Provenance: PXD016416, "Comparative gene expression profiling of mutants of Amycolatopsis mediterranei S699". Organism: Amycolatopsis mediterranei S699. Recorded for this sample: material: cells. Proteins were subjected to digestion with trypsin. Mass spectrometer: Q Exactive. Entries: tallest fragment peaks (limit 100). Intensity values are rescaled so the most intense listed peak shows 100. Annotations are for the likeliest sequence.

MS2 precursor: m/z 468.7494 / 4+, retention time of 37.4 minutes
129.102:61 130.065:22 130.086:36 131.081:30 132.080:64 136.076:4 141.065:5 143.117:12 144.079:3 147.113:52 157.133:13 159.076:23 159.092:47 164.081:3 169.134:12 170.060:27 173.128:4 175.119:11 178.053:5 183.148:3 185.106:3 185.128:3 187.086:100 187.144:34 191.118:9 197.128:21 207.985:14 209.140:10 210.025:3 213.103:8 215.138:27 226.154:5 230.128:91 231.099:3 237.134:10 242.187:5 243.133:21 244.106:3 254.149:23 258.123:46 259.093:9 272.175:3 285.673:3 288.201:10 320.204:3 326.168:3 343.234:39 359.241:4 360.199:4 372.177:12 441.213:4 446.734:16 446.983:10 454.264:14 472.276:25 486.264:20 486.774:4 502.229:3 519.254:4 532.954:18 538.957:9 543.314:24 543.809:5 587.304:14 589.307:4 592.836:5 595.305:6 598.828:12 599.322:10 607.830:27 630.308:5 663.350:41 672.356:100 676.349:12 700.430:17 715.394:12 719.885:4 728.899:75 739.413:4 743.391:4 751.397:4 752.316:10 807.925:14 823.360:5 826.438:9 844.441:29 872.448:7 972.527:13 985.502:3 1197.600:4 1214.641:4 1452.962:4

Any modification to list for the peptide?
None to report.

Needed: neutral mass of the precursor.
Evaluating 4 × (m/z − 1.00728) gives 1870.968 Da.

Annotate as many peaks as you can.
147.11: y1 +K | 343.23: y3 +PV | 472.28: y4 +E | 587.30: y5 +D | 715.39: y6 +K | 844.44: y7 +E | 972.53: y8 +K | 486.77: y8^2 | 543.31: y9^2 +L | 1214.64: y10 +E | 607.83: y10^2 | 672.36: y11^2 +E | 728.90: y12^2 +I | 486.26: y12^3 | 807.93: y14^2 +GT | 538.96: y14^3 | 258.12: b2 +AW | 129.10: y1-18 | 130.09: y1-17 | 454.26: y4-18 | 826.44: y7-18 | 598.83: y10-18^2 | 599.32: y10-17^2 | 663.35: y11-18^2 | 719.89: y12-18^2 | 230.13: a2 | 131.08: GT-28 internal | 141.07: GT-18 internal | 159.08: GT internal | 169.13: PV-28 internal | 187.14: TI-28 internal | 197.13: PV internal | 215.14: TI internal | 231.10: EE-28 internal | 242.19: LK internal | 243.13: IE internal | 244.11: WG internal | 259.09: EE internal | 326.17: EPV internal | 372.18: IEE internal | 159.09: immonium W

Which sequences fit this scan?
#1 AWGTIEELKEKDEPVK (confidence 99%)